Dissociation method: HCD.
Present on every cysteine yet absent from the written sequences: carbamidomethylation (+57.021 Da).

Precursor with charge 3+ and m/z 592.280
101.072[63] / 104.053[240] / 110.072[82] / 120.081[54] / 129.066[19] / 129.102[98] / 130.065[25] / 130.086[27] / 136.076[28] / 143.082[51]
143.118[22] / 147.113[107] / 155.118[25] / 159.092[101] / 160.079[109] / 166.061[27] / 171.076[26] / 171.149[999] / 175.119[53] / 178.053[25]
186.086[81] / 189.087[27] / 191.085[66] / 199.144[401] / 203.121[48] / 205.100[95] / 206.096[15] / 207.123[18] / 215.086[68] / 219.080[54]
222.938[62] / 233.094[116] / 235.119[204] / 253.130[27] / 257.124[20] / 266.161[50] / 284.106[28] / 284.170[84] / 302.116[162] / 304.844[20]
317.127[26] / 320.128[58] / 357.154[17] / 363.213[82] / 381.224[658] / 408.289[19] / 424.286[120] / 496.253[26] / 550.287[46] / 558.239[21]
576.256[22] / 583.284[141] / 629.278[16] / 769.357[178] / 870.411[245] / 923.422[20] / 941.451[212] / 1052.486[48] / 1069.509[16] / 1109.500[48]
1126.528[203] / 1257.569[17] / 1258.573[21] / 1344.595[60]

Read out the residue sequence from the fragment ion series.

With m/z 592.280 and charge 3+, the precursor has a neutral mass of 1773.818 Da.

y series, C-terminal end first, starting from the mass of water plus a proton (19.018):
y1 147.113: +128.095 = K
y2 284.170: +137.057 = H
y3 381.224: +97.054 = P
y4 496.253: +115.029 = D
y5 583.284: +87.031 = S
y6 769.357: +186.073 = W
y7 870.411: +101.054 = T
y8 941.451: +71.040 = A
y9 1069.509: +128.058 = Q
y10 1126.528: +57.019 = G
y11 1257.569: +131.041 = M
y12 1344.595: +87.026 = S
From the final y ion to the whole peptide (MH+): 430.23 = residues not identified by this step

Partial sequence: [430.23]SMGQATWSDPHK.

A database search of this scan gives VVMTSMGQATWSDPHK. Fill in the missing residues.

430.23 Da is VVMT, whose residues add up to 430.225.
The peptide's calculated mass is 1773.818 Da.

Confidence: 0.99
What each peak is: {"101.072": "imm. Q", "104.053": "imm. M", "110.072": "imm. H", "129.102": "y1-H2O", "130.086": "y1-NH3", "147.113": "y1", "159.092": "imm. W", "171.076": "internal TS-H2O", "171.149": "a2", "186.086": "internal GQ", "189.087": "internal TS", "191.085": "internal SM-CO", "199.144": "b2", "205.100": "internal MT-CO", "207.123": "internal PH-CO", "215.086": "internal MT-H2O", "219.080": "internal SM", "233.094": "internal MT", "235.119": "internal PH", "257.124": "internal GQA", "266.161": "y2-H2O", "284.170": "y2", "302.116": "internal MTS-H2O", "317.127": "internal MGQ", "320.128": "internal MTS", "363.213": "y3-H2O", "381.224": "y3", "496.253": "y4", "583.284": "y5", "769.357": "y6", "870.411": "y7", "941.451": "y8", "1052.486": "y9-NH3", "1069.509": "y9", "1109.500": "y10-NH3", "1126.528": "y10", "1257.569": "y11", "1258.573": "y11 isotope", "1344.595": "y12"}